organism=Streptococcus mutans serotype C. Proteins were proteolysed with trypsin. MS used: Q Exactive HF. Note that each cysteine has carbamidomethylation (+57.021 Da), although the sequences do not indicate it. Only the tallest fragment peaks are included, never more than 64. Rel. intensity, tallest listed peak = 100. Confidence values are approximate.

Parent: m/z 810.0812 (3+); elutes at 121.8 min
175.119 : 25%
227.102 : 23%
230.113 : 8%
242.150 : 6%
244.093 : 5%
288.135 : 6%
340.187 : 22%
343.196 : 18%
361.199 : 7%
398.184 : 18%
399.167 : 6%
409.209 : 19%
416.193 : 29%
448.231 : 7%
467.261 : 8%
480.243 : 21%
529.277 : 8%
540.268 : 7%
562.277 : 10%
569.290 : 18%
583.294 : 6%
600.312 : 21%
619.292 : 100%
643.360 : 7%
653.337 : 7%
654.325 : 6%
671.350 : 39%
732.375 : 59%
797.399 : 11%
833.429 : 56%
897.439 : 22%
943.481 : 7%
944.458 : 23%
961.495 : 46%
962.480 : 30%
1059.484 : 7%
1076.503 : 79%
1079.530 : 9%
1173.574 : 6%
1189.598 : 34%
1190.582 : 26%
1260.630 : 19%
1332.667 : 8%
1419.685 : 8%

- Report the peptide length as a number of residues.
  The peptide is 22 residues long.

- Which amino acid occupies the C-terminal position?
  R, arginine.

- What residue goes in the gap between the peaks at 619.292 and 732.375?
  A gap of 113.083 fits leucine or isoleucine (L/I), residue mass 113.084.

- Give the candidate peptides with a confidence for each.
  {"WTQIAAPELSAALDQTIGNSWR": "very strong, 99%"}

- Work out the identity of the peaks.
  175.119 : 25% y1
227.102 : 23% internal-PE
230.113 : 8% internal-TQ
242.150 : 6% internal-QI
244.093 : 5% internal-DQ
288.135 : 6% b2
340.187 : 22% internal-PEL
343.196 : 18% internal-TQI
361.199 : 7% y2
398.184 : 18% b3-H2O
399.167 : 6% b3-NH3
409.209 : 19% unassigned
416.193 : 29% b3
448.231 : 7% y3
467.261 : 8% unassigned
480.243 : 21% unassigned
529.277 : 8% b4
540.268 : 7% unassigned
562.277 : 10% y4
569.290 : 18% internal-PELSAA
583.294 : 6% b5-NH3
600.312 : 21% b5
619.292 : 100% y5
643.360 : 7% a6
653.337 : 7% b6-H2O
654.325 : 6% b6-NH3
671.350 : 39% b6
732.375 : 59% y6
797.399 : 11% unassigned
833.429 : 56% y7
897.439 : 22% b8
943.481 : 7% y8-H2O
944.458 : 23% y8-NH3
961.495 : 46% y8
962.480 : 30% unassigned
1059.484 : 7% y9-NH3
1076.503 : 79% y9
1079.530 : 9% unassigned
1173.574 : 6% unassigned
1189.598 : 34% y10
1190.582 : 26% unassigned
1260.630 : 19% y11
1332.667 : 8% unassigned
1419.685 : 8% unassigned